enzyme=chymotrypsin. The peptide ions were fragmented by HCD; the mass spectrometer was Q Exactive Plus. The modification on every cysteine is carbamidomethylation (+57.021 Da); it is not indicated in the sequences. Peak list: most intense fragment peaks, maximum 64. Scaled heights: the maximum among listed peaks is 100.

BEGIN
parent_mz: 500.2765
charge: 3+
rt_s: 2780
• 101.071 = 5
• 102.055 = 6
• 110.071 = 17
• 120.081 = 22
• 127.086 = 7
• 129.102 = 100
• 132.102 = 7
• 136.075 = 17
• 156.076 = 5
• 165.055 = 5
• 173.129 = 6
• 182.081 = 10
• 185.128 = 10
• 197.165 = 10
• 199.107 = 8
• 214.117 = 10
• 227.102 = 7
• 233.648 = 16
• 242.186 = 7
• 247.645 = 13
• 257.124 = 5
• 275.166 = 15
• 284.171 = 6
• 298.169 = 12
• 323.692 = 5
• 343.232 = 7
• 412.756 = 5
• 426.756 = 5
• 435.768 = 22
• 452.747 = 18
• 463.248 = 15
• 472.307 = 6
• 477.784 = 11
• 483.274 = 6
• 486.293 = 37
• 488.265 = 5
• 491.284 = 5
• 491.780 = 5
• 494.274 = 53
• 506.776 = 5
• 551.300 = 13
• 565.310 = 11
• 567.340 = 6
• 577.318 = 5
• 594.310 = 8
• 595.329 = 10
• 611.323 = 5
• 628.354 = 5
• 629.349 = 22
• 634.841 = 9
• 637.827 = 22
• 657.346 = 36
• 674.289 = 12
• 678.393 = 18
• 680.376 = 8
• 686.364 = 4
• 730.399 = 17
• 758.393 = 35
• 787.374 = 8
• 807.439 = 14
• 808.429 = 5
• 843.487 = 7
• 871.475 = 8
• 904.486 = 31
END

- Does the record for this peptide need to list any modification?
  No, there is none to report.

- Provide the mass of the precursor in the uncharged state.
  M = (m/z − 1.00728) × 3 = 1497.808 Da.

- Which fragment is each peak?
  102.055 → immonium E
110.071 → immonium H
127.086 → b2-NH3(2+)
136.075 → immonium Y
182.081 → y1
247.645 → b4(2+)
298.169 → b5(2+)
452.747 → y8(2+)
565.310 → y5
577.318 → b5-H2O
595.329 → b5
678.393 → y6
807.439 → y7
904.486 → y8

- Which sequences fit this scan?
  {"RLSHTPELGRVAY": 0.99}

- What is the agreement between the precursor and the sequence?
  m/z calculated: 500.2757. Resulting error: +1.6 ppm.

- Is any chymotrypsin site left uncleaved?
  After L2 and L8; 2 in total.

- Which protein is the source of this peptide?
  Putative RNA-binding protein 15B (RBM15B, Q8NDT2), residues 172 to 184.